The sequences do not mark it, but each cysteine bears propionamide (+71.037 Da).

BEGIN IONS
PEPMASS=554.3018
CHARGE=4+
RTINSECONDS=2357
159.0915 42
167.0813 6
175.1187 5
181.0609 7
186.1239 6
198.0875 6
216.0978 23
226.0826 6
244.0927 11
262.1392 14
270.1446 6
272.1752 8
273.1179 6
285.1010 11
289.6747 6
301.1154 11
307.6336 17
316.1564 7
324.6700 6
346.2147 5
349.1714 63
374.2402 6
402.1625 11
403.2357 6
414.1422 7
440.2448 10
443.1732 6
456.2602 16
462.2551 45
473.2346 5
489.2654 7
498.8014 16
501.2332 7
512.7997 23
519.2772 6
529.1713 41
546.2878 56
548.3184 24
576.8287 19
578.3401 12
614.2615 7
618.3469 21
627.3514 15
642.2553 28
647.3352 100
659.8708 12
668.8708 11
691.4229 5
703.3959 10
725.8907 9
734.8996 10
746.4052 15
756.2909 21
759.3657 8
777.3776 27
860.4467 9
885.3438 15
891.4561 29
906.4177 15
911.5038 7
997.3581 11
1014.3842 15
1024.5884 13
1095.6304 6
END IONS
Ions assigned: 374.2402 -> y3+ +QVK, 489.2654 -> y4+ +D, 546.2878 -> y5+ +G, 647.3352 -> y6+ +T, 746.4052 -> y7+ +V, 860.4467 -> y8+ +N, 578.3401 -> b6+, 289.6747 -> b6++, 691.4229 -> b7+ +L, 346.2147 -> b7++, 911.5038 -> b9+ +YG, 456.2602 -> b9++, 1024.5884 -> b10+ +I, 512.7997 -> b10++, 1095.6304 -> b11+ +A, 548.3184 -> b11++, 576.8287 -> b12++ +G, 627.3514 -> b13++ +T, 734.8996 -> b15++ +TN, 618.3469 -> b13-H2O++, 668.8708 -> b14-H2O++, 725.8907 -> b15-H2O++, 301.1154 -> int. GDQ, 402.1625 -> int. TGDQ
Match: KAGIAHLYGIAGTTNVTGDQVK
Certainty: 99%
Also possible: -
Molecular formula: C97H160N28O31 | Calculated mass: 2213.1804 Da | Cleavages seen: 13 of 21 | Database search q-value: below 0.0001
Further peaks fit a co-eluting peptide: M[+15.9949]HEDINEEWISDK (3+, m/z 554.57): 262.1392 -> y2+, 285.1010 -> b2+, 349.1714 -> y3+, 414.1422 -> b3+, 462.2551 -> y4+, 529.1713 -> b4+, 642.2553 -> b5+, 777.3776 -> y6+, 885.3438 -> b7+, 906.4177 -> y7+, 1014.3842 -> b8+

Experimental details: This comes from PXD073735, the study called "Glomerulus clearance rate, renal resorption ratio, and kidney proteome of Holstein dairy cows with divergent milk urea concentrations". Source organism: Bos taurus. Conditions of this sample: strain: German Holstein; material: kidney cortex and medulla; medium: total mixed ration, 15% crude protein. Peptides were produced with trypsin as the protease. The measurements were made on Q Exactive HF.